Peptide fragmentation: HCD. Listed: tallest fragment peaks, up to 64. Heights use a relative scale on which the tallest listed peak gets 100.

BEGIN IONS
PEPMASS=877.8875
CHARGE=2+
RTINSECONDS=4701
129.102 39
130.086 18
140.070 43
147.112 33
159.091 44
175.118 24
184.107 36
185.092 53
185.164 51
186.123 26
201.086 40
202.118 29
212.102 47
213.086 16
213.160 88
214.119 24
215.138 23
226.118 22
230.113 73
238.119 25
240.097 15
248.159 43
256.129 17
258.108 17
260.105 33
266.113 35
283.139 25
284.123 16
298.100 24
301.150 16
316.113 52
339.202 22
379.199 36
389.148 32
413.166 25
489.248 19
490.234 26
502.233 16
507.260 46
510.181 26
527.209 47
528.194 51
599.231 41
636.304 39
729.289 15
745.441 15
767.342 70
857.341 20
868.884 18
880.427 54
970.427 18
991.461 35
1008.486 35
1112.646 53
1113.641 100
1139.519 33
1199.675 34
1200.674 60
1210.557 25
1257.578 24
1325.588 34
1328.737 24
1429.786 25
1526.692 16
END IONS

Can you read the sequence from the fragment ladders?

At charge 2+, a precursor m/z of 877.8875 gives a neutral mass of 1753.760 Da.

Here is the y series, read from the C-terminus and starting from water plus a proton (19.018):
y1 147.112: +128.094 = K
y2 248.159: +101.047 = T
y3 379.199: +131.040 = M
y4 507.260: +128.061 = Q
y5 636.304: +129.044 = E
y6 767.342: +131.038 = M
y7 880.427: +113.085 = L/I
y8 1008.486: +128.059 = Q
y9 1139.519: +131.033 = M
y10 1210.557: +71.038 = A
y11 1325.588: +115.031 = D
What is left from the last y ion to MH+: 429.18 = an unresolved gap

In the b series, reading runs from the N-terminus and begins at a proton (1.007):
b2 230.113: +229.106 = a gap consistent with Q + T
b3 301.150: +71.037 = A

The complement of y 1325.588 lies 129.04 from b 301.150: E

Combined: <gap 229.106>AEDAMQLMEQMTK. These steps give only the mass of each gap. Leu and Ile weigh the same, so both are written L.

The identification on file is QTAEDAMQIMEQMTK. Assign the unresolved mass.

229.106: QT, 229.106 by calculation
Total: 1753.768 Da calculated, 1753.760 Da from the precursor.

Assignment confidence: almost certain
Assignments: 129.102 [y(1)-18], 130.086 [y(1)-17], 147.112 [y(1)], 201.086 [internal AE], 202.118 [a(2)], 212.102 [b(2)-18], 213.086 [b(2)-17], 230.113 [b(2)], 240.097 [internal EQ-18], 248.159 [y(2)], 258.108 [internal EQ], 260.105 [internal MQ], 283.139 [b(3)-18], 284.123 [b(3)-17], 298.100 [internal AED-18], 301.150 [b(3)], 316.113 [internal AED], 379.199 [y(3)], 389.148 [internal MEQ], 413.166 [b(4)-17], 489.248 [y(4)-18], 490.234 [y(4)-17], 502.233 [internal QIME], 507.260 [y(4)], 527.209 [b(5)-18], 528.194 [b(5)-17], 599.231 [b(6)-17], 636.304 [y(5)], 729.289 [b(7)-18], 767.342 [y(6)], 857.341 [b(8)-18], 868.884 [p-18^2+], 880.427 [y(7)], 970.427 [b(9)-18], 991.461 [y(8)-17], 1008.486 [y(8)], 1139.519 [y(9)], 1210.557 [y(10)], 1325.588 [y(11)]